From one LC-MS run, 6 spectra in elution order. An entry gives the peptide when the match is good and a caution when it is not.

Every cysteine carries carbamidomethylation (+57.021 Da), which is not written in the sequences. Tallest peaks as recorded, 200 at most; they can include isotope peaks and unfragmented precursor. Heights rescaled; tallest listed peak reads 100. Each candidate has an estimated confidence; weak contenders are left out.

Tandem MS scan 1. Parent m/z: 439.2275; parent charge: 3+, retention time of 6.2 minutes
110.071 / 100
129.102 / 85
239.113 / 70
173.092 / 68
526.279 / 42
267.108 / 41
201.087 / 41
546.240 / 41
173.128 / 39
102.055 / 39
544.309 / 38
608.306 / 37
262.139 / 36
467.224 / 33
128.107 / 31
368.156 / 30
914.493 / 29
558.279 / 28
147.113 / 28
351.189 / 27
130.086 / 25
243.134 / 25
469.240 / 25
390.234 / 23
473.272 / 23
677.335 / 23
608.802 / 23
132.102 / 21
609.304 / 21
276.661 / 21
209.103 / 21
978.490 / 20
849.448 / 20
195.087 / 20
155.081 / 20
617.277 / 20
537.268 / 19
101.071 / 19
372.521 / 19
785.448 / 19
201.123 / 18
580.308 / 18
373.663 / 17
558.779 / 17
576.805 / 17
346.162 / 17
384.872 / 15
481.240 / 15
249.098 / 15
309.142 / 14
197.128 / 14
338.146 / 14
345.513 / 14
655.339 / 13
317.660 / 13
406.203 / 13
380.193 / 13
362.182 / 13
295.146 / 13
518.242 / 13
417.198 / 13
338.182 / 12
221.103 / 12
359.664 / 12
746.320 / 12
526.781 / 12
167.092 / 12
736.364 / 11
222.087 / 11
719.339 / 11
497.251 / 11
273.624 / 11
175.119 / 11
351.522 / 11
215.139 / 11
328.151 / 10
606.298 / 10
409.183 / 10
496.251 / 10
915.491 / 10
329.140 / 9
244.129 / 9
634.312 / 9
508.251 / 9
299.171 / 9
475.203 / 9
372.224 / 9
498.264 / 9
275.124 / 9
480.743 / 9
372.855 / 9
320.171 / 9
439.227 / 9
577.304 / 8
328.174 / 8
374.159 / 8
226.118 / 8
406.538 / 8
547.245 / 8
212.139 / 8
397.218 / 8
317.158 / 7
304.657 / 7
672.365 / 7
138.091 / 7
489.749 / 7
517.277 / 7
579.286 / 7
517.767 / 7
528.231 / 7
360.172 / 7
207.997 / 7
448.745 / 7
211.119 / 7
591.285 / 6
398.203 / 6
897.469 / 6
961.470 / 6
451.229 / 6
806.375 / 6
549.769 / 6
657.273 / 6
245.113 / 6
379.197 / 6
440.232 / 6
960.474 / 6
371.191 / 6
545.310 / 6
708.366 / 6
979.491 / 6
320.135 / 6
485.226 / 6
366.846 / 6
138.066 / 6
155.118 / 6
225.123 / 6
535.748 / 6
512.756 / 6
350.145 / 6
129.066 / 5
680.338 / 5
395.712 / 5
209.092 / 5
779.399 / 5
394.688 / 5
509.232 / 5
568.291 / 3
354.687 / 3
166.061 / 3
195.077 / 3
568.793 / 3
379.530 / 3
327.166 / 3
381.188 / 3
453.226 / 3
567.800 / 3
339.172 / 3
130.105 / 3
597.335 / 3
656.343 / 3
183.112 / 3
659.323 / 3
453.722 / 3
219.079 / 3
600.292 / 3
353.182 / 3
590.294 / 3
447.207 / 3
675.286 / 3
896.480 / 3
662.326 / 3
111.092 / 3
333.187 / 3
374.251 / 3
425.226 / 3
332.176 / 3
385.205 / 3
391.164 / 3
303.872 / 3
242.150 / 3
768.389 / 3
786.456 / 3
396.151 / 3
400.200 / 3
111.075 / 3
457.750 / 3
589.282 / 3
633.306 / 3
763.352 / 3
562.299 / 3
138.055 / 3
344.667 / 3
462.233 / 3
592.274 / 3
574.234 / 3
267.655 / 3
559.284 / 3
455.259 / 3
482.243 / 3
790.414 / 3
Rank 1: VTHELQAM(+15.99)KDK (prob. 99%)
Order not shown by the fragments: none
Fragment assignments: 147.113 [y_1], 262.139 [y_2], 390.234 [y_3], 537.268 [y_4], 608.306 [y_5], 304.657 [y_5 2+], 736.364 [y_6], 849.448 [y_7], 425.226 [y_7 2+], 978.490 [y_8], 489.749 [y_8 2+], 558.279 [y_9 2+], 372.521 [y_9 3+], 406.203 [y_10 3+], 201.123 [b_2], 338.182 [b_3], 467.224 [b_4], 580.308 [b_5], 708.366 [b_6], 354.687 [b_6 2+], 779.399 [b_7], 129.102 [y_1-H2O], 130.086 [y_1-NH3], 244.129 [y_2-H2O], 245.113 [y_2-NH3], 372.224 [y_3-H2O], 473.272 [y_4-CH4SO], 544.309 [y_5-CH4SO], 590.294 [y_5-H2O], 591.285 [y_5-NH3], 672.365 [y_6-CH4SO], 719.339 [y_6-NH3], 360.172 [y_6-NH3 2+], 785.448 [y_7-CH4SO], 914.493 [y_8-CH4SO], 960.474 [y_8-H2O], 961.470 [y_8-NH3], 457.750 [y_8-CH4SO 2+], 480.743 [y_8-H2O 2+], 481.240 [y_8-NH3 2+], 526.279 [y_9-CH4SO 2+], 549.769 [y_9-NH3 2+], 600.292 [y_10-NH3 2+], 183.112 [b_2-H2O], 320.171 [b_3-H2O], 562.299 [b_5-H2O], 173.128 [a_2], 439.227 [precursor 3+], 350.145 [int. THE-H2O], 353.182 [int. ELQ-H2O], 362.182 [int. HEL-H2O], 368.156 [int. THE], 371.191 [int. ELQ], 380.193 [int. HEL], 391.164 [int. M(+15.99)KD], 508.251 [int. HELQ], 101.071 [imm Q], 102.055 [imm E], 110.071 [imm H], 111.075 [imm H iso1], 130.105 [y_1-H2O iso1], 372.855 [y_9 3+ iso1], 406.538 [y_10 3+ iso1], 526.781 [y_9-CH4SO 2+ iso1], 545.310 [y_5-CH4SO iso1], 558.779 [y_9 2+ iso1], 559.284 [y_9 2+ iso2], 609.304 [y_5 iso1], 786.456 [y_7-CH4SO iso1], 915.491 [y_8-CH4SO iso1], 979.491 [y_8 iso1]

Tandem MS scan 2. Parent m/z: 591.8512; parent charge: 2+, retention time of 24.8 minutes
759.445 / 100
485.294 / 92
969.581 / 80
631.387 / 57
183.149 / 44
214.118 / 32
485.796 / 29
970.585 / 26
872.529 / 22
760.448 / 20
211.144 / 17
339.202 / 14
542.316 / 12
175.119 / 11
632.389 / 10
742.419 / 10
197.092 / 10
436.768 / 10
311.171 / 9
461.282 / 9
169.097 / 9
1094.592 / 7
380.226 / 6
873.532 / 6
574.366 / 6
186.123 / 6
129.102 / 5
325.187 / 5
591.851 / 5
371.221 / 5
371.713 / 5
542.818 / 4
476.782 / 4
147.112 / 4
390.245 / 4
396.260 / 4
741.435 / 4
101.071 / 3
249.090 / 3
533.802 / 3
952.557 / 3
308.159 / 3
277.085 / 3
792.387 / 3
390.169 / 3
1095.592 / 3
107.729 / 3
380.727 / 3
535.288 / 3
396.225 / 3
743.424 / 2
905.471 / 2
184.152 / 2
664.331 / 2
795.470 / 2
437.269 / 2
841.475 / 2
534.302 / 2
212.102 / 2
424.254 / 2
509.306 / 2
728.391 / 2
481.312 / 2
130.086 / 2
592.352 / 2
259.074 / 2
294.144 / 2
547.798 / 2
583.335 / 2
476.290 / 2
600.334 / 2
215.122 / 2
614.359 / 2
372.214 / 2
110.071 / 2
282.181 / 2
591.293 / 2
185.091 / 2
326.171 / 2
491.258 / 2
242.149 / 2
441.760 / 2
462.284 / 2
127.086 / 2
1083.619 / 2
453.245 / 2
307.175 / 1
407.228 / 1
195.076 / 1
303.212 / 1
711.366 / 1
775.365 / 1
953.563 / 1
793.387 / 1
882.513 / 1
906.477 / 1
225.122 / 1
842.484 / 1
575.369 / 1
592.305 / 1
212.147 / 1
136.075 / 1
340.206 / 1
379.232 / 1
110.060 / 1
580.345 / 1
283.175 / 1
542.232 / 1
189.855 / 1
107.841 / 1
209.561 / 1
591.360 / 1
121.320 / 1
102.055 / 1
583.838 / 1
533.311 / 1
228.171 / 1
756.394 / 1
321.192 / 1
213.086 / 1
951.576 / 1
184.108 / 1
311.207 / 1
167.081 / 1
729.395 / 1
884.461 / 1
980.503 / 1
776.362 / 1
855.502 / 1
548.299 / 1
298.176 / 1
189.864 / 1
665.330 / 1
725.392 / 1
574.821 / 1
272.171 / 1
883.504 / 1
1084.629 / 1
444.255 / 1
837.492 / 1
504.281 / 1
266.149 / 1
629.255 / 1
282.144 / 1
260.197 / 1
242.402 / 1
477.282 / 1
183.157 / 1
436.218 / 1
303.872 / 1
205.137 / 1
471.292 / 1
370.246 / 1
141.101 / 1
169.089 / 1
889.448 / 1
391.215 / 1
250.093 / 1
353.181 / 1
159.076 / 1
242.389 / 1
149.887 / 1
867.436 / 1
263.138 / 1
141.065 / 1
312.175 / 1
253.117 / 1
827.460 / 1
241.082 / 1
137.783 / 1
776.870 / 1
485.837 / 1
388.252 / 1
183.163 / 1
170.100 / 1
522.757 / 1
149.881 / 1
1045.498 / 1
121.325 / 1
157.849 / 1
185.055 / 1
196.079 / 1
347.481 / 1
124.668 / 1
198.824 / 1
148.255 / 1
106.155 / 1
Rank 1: unassigned

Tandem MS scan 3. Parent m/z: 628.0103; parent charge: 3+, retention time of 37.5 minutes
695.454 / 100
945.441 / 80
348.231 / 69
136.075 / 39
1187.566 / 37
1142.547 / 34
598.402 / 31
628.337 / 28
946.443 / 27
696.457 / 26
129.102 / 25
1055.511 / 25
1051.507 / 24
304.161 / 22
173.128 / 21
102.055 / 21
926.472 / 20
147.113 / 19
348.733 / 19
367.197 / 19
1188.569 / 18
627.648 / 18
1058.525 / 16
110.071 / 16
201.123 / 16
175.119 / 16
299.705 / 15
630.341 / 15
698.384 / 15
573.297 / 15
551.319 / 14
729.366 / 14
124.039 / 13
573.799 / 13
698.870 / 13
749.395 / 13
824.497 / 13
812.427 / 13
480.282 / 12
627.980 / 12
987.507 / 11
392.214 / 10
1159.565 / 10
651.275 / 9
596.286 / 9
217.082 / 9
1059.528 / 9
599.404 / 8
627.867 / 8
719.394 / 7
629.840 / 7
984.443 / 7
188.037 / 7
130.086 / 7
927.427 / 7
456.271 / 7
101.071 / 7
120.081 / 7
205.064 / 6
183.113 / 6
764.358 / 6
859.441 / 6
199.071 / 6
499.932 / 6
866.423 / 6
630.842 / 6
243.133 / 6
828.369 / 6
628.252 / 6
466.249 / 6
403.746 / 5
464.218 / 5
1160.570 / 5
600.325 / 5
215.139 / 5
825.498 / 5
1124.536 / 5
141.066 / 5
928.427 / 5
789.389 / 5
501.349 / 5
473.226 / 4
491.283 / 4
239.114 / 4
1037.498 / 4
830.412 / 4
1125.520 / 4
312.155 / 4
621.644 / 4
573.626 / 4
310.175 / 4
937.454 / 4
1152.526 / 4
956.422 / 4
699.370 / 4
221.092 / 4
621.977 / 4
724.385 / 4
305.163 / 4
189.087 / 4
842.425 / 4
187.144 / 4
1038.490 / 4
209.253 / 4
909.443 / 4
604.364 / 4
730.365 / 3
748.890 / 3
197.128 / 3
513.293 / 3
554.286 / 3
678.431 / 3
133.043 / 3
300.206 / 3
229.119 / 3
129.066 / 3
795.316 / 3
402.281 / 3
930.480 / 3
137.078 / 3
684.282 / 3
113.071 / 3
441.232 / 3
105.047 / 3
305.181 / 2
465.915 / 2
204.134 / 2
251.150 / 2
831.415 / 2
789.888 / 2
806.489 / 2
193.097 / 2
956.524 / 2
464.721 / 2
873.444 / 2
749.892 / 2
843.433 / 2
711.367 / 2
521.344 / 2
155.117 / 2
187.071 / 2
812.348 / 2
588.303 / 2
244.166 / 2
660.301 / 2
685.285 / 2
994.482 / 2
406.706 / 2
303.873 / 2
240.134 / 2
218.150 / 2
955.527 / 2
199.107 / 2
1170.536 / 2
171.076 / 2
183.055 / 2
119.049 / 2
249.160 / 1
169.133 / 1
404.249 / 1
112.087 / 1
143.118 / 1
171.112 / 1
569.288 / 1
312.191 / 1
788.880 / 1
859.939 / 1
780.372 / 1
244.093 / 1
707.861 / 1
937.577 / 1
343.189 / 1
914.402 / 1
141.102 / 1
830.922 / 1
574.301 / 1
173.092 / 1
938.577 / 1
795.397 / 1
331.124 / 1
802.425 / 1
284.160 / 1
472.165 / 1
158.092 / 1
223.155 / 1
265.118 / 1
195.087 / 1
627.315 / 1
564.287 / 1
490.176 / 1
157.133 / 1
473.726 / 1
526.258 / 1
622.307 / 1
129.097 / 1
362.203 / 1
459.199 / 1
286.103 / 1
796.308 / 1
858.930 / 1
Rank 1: RWIGSETDLEPPVVKR (prob. 99%)
Order not shown by the fragments: R1-W2, V14-K15
Fragment assignments: 175.119 [y_1], 402.281 [y_3], 501.349 [y_4], 598.402 [y_5], 299.705 [y_5 2+], 695.454 [y_6], 348.231 [y_6 2+], 824.497 [y_7], 937.577 [y_8], 343.189 [b_2], 456.271 [b_3], 513.293 [b_4], 600.325 [b_5], 729.366 [b_6], 830.412 [b_7], 945.441 [b_8], 473.226 [b_8 2+], 1058.525 [b_9], 1187.566 [b_10], 158.092 [y_1-NH3], 678.431 [y_6-NH3], 806.489 [y_7-H2O], 403.746 [y_7-H2O 2+], 406.706 [b_7-H2O 2+], 927.427 [b_8-H2O], 464.218 [b_8-H2O 2+], 1170.536 [b_10-NH3], 1159.565 [a_10], 521.344 [int. PPVVK], 102.055 [imm E], 112.087 [imm R-NH3], 300.206 [y_5 2+ iso1], 348.733 [y_6 2+ iso1], 404.249 [y_7-H2O 2+ iso1], 464.721 [b_8-H2O 2+ iso1], 473.726 [b_8 2+ iso1], 599.404 [y_5 iso1], 696.457 [y_6 iso1], 730.365 [b_6 iso1], 825.498 [y_7 iso1], 831.415 [b_7 iso1], 928.427 [b_8-H2O iso1], 938.577 [y_8 iso1], 946.443 [b_8 iso1], 1059.528 [b_9 iso1], 1160.570 [a_10 iso1], 1188.569 [b_10 iso1]

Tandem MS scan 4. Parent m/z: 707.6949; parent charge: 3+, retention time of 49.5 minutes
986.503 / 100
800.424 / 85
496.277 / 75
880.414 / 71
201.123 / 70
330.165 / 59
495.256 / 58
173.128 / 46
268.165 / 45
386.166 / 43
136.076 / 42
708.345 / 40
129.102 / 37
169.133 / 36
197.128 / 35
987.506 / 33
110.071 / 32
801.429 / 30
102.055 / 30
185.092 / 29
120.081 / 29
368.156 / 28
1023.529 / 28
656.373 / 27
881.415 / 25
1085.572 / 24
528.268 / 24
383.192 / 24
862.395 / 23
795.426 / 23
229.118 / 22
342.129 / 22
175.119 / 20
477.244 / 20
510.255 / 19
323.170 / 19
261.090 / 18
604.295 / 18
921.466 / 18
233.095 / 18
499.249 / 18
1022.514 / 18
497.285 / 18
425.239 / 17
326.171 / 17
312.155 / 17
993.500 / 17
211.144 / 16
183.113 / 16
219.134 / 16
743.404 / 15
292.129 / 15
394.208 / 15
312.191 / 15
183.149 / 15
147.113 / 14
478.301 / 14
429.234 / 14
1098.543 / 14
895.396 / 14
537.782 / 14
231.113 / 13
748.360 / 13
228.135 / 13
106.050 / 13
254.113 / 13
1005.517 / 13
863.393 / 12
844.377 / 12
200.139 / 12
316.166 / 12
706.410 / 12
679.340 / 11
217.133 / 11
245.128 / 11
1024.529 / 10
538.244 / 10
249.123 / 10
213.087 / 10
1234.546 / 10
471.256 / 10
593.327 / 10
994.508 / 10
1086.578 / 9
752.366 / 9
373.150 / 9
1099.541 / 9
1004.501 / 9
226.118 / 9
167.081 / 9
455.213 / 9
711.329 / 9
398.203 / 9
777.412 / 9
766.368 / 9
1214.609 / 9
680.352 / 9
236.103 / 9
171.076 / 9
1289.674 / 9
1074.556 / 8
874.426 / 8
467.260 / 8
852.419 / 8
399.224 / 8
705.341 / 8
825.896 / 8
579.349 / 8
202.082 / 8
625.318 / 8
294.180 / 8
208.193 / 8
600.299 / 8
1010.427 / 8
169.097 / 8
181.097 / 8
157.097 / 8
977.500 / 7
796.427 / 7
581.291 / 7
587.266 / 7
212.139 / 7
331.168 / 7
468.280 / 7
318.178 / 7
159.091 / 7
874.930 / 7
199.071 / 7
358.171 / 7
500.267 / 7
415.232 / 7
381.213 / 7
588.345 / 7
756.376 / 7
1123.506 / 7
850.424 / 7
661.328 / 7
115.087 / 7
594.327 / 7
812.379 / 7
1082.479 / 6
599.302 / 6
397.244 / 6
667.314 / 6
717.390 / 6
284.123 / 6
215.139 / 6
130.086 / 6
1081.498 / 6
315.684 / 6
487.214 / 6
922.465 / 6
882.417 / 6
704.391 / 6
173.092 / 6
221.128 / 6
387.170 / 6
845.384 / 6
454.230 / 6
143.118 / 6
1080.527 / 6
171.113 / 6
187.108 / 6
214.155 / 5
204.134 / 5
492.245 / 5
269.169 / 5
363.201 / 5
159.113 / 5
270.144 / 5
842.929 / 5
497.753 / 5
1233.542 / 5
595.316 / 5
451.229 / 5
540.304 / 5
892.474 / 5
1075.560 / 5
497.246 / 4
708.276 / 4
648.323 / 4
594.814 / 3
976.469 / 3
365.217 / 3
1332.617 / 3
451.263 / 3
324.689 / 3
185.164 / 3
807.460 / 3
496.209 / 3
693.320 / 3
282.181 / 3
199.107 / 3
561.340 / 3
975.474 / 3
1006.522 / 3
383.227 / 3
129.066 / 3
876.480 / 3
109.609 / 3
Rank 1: LDPVAPITSEPPQATPSSNIS (prob. 99%)
Order not shown by the fragments: L1-D2, I7-T8, S9-E10, P11-A14, P16-N19
Fragment assignments: 106.050 [y_1], 219.134 [y_2], 604.295 [y_6], 705.341 [y_7], 1098.543 [y_11], 229.118 [b_2], 326.171 [b_3], 425.239 [b_4], 496.277 [b_5], 593.327 [b_6], 807.460 [b_8], 1023.529 [b_10], 587.266 [y_6-NH3], 1080.527 [y_11-H2O], 876.480 [b_9-H2O], 1005.517 [b_10-H2O], 201.123 [a_2], 397.244 [a_4], 468.280 [a_5], 102.055 [imm E], 497.285 [b_5 iso1], 594.327 [b_6 iso1], 1006.522 [b_10-H2O iso1], 1024.529 [b_10 iso1], 1099.541 [y_11 iso1]

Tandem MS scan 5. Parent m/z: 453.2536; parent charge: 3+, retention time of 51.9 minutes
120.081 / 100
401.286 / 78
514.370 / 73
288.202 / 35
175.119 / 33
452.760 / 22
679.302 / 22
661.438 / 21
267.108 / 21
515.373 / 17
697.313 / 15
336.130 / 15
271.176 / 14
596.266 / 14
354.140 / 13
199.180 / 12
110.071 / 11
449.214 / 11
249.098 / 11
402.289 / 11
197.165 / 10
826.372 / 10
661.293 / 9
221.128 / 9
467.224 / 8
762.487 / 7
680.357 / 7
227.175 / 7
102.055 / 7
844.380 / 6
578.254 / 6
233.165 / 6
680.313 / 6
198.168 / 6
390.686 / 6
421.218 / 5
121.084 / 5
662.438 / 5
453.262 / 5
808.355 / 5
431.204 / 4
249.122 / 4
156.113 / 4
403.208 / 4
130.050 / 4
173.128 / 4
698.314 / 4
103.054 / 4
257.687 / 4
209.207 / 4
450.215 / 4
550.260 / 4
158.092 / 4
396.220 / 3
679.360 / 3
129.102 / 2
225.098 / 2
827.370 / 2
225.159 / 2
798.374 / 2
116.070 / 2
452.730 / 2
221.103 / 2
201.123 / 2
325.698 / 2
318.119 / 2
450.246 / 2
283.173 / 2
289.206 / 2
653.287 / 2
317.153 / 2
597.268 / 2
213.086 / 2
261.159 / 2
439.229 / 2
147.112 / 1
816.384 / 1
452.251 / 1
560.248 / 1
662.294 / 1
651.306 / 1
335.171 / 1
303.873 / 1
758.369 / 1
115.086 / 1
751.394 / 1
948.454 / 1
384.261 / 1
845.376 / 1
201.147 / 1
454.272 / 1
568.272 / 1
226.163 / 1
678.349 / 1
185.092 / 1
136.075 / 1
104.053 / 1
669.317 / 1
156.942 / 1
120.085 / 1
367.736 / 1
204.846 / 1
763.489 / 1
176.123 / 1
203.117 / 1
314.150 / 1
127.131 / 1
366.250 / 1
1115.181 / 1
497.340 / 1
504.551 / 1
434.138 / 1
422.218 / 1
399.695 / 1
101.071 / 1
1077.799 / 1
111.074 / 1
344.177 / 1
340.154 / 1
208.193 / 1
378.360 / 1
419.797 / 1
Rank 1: EHSIETFLILR (prob. 99%)
Order not shown by the fragments: E1-H2
Fragment assignments: 175.119 [y_1], 288.202 [y_2], 401.286 [y_3], 201.147 [y_3 2+], 514.370 [y_4], 257.687 [y_4 2+], 661.438 [y_5], 762.487 [y_6], 267.108 [b_2], 354.140 [b_3], 467.224 [b_4], 596.266 [b_5], 697.313 [b_6], 844.380 [b_7], 158.092 [y_1-NH3], 271.176 [y_2-NH3], 384.261 [y_3-NH3], 497.340 [y_4-NH3], 249.098 [b_2-H2O], 336.130 [b_3-H2O], 449.214 [b_4-H2O], 578.254 [b_5-H2O], 679.302 [b_6-H2O], 340.154 [b_6-H2O 2+], 826.372 [b_7-H2O], 102.055 [a_1], 439.229 [a_4], 568.272 [a_5], 669.317 [a_6], 816.384 [a_7], 173.128 [int. SI-CO], 199.180 [int. LI-CO], 201.123 [int. SI], 221.128 [int. TF-CO], 225.098 [int. HS], 227.175 [int. LI], 233.165 [int. FL-CO], 249.122 [int. TF], 261.159 [int. FL], 110.071 [imm H], 120.081 [imm F], 111.074 [imm H iso1], 121.084 [imm F iso1], 176.123 [y_1 iso1], 289.206 [y_2 iso1], 402.289 [y_3 iso1], 450.215 [b_4-H2O iso1], 515.373 [y_4 iso1], 597.268 [b_5 iso1], 662.438 [y_5 iso1], 698.314 [b_6 iso1], 763.489 [y_6 iso1], 827.370 [b_7-H2O iso1], 845.376 [b_7 iso1]

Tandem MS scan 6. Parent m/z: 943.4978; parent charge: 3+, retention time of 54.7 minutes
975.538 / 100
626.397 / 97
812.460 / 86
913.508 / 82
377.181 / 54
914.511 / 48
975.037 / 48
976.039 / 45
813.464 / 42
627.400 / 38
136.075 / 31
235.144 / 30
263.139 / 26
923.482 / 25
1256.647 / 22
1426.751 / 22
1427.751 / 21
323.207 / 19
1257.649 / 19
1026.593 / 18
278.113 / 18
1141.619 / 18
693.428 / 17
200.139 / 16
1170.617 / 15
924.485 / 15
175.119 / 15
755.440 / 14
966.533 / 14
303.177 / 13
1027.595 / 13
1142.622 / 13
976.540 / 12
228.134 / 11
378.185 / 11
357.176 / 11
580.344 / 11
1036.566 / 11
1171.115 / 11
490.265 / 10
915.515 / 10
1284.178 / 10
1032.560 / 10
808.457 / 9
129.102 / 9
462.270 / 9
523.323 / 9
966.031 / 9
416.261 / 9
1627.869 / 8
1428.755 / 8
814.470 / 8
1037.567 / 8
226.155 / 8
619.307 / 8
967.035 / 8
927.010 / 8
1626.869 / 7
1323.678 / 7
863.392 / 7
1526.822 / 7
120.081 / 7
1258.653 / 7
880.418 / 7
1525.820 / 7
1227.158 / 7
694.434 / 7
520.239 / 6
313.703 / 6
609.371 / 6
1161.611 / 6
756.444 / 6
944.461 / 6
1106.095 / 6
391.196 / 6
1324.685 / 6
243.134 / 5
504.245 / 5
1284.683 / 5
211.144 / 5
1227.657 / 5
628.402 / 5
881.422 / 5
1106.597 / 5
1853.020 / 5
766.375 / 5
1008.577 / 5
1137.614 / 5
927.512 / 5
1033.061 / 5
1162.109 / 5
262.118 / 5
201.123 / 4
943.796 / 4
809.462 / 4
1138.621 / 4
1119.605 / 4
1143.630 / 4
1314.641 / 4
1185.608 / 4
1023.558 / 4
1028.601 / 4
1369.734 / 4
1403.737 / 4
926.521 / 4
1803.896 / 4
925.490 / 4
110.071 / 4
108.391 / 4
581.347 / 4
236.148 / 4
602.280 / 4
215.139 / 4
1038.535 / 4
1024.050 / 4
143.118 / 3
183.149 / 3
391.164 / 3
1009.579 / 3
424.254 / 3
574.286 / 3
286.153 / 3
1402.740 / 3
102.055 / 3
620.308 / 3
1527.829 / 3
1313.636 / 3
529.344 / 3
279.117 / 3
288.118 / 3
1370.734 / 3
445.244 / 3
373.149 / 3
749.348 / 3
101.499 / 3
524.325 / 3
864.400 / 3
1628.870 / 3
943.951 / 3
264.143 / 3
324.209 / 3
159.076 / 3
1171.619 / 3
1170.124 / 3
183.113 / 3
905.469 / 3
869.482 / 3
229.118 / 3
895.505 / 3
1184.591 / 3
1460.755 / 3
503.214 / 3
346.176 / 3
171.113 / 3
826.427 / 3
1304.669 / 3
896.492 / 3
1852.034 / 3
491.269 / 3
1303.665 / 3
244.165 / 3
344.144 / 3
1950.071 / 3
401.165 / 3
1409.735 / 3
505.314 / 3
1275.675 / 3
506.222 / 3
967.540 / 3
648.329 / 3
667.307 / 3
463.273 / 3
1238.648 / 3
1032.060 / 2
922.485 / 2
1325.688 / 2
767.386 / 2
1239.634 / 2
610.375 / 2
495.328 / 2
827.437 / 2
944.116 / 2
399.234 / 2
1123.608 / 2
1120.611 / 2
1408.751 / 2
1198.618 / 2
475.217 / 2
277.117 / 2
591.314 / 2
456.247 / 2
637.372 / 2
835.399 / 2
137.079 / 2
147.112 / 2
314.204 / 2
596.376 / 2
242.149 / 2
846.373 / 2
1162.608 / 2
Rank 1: VYNIEFNPPKTVGIDDLTGEPLIQR (prob. 99%)
Order not shown by the fragments: V1-Y2, P8-K10
Fragment assignments: 175.119 [y_1], 303.177 [y_2], 416.261 [y_3], 529.344 [y_4], 626.397 [y_5], 313.703 [y_5 2+], 755.440 [y_6], 812.460 [y_7], 913.508 [y_8], 1026.593 [y_9], 1141.619 [y_10], 1256.647 [y_11], 1369.734 [y_12], 1426.751 [y_13], 1525.820 [y_14], 1626.869 [y_15], 975.037 [y_18 2+], 1032.060 [y_19 2+], 1170.124 [y_21 2+], 263.139 [b_2], 377.181 [b_3], 490.265 [b_4], 619.307 [b_5], 766.375 [b_6], 880.418 [b_7], 1303.665 [b_11], 1402.740 [b_12], 286.153 [y_2-NH3], 399.234 [y_3-NH3], 609.371 [y_5-NH3], 895.505 [y_8-H2O], 1008.577 [y_9-H2O], 1123.608 [y_10-H2O], 1408.751 [y_13-H2O], 1409.735 [y_13-NH3], 966.031 [y_18-H2O 2+], 966.533 [y_18-NH3 2+], 1161.611 [y_21-NH3 2+], 602.280 [b_5-NH3], 749.348 [b_6-NH3], 863.392 [b_7-NH3], 235.144 [a_2], 462.270 [a_4], 591.314 [a_5], 1275.675 [a_11], 143.118 [int. GI-CO], 159.076 [int. TG], 171.113 [int. GI], 183.113 [int. TV-H2O], 183.149 [int. PL-CO], 200.139 [int. NI-CO], 201.123 [int. TV], 211.144 [int. PL], 215.139 [int. LT], 226.155 [int. PK], 228.134 [int. NI], 229.118 [int. ID], 242.149 [int. IQ], 243.134 [int. IE], 262.118 [int. FN], 277.117 [int. EF], 278.113 [int. YN], 288.118 [int. TGE], 323.207 [int. PPK], 344.144 [int. IDD], 357.176 [int. NIE], 391.196 [int. YNI], 401.165 [int. GIDD], 424.254 [int. PPKT], 504.245 [int. NIEF], 520.239 [int. YNIE], 523.323 [int. PPKTV], 580.344 [int. PPKTVG], 596.376 [int. PKTVGI], 102.055 [imm E], 120.081 [imm F], 136.075 [imm Y], 137.079 [imm Y iso1], 236.148 [a_2 iso1], 264.143 [b_2 iso1], 279.117 [int. YN iso1], 314.204 [y_5 2+ iso1], 324.209 [int. PPK iso1], 378.185 [b_3 iso1], 463.273 [a_4 iso1], 491.269 [b_4 iso1], 524.325 [int. PPKTV iso1], 581.347 [int. PPKTVG iso1], 610.375 [y_5-NH3 iso1], 620.308 [b_5 iso1], 627.400 [y_5 iso1], 628.402 [y_5 iso2], 756.444 [y_6 iso1], 813.464 [y_7 iso1], 814.470 [y_7 iso2], 864.400 [b_7-NH3 iso1], 881.422 [b_7 iso1], 914.511 [y_8 iso1], 915.515 [y_8 iso2], 967.035 [y_18-NH3 2+ iso1], 967.540 [y_18-NH3 2+ iso2], 975.538 [y_18 2+ iso1], 976.039 [y_18 2+ iso2], 976.540 [y_18 2+ iso3], 1009.579 [y_9-H2O iso1], 1027.595 [y_9 iso1], 1028.601 [y_9 iso2], 1142.622 [y_10 iso1], 1143.630 [y_10 iso2], 1162.109 [y_21-NH3 2+ iso1], 1162.608 [y_21-NH3 2+ iso2], 1257.649 [y_11 iso1], 1258.653 [y_11 iso2], 1304.669 [b_11 iso1], 1370.734 [y_12 iso1], 1403.737 [b_12 iso1], 1427.751 [y_13 iso1], 1428.755 [y_13 iso2], 1526.822 [y_14 iso1], 1527.829 [y_14 iso2], 1627.869 [y_15 iso1], 1628.870 [y_15 iso2]

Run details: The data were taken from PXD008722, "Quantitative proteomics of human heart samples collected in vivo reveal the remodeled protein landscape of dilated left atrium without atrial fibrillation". Sampled organism(s): Homo sapiens. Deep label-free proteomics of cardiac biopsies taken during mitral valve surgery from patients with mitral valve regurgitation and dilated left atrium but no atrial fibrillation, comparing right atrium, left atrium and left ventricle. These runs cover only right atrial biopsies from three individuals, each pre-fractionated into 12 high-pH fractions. The sample: material: right atrium biopsy; clinical group: mitral valve regurgitation; fraction: 4. Proteins were subjected to digestion with trypsin. Setup: Q Exactive, HCD.